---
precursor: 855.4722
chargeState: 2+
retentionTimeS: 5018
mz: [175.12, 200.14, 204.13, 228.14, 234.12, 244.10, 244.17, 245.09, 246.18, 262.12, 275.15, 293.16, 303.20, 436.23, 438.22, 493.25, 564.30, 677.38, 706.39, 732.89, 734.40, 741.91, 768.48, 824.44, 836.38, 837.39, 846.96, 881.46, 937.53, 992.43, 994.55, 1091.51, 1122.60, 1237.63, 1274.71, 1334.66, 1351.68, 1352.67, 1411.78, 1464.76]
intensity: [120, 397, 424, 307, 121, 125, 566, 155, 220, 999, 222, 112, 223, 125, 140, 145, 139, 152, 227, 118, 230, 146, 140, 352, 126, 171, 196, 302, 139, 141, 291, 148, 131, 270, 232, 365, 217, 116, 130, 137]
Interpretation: NIAHGALFLQD(cam)NLVK (confidence 55%) or other (confidence 45%)
Precursor neutral mass: 1708.930 Da
Annotated peaks: a2 = 200.14, b2 = 228.14, y2 = 246.18, b4 = 436.23, b5 = 493.25, b6 = 564.30, b7 = 677.38, y12++ = 706.39, b13++ = 732.89, y13++ = 741.91, b8 = 824.44, p-NH3++ = 846.96, b9 = 937.53, b11 = 1237.63, y11 = 1274.71, b12-NH3 = 1334.66, b12 = 1351.68, y12 = 1411.78, b13 = 1464.76

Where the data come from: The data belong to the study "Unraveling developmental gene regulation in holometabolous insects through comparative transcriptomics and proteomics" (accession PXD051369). Derived from Bombyx mori. Sample conditions: material: whole animal; time: pupa, day 3 post-pupation; stage: pupa. The peptides result from digestion with trypsin. Instrument: Orbitrap Exploris 480; fragmentation: HCD.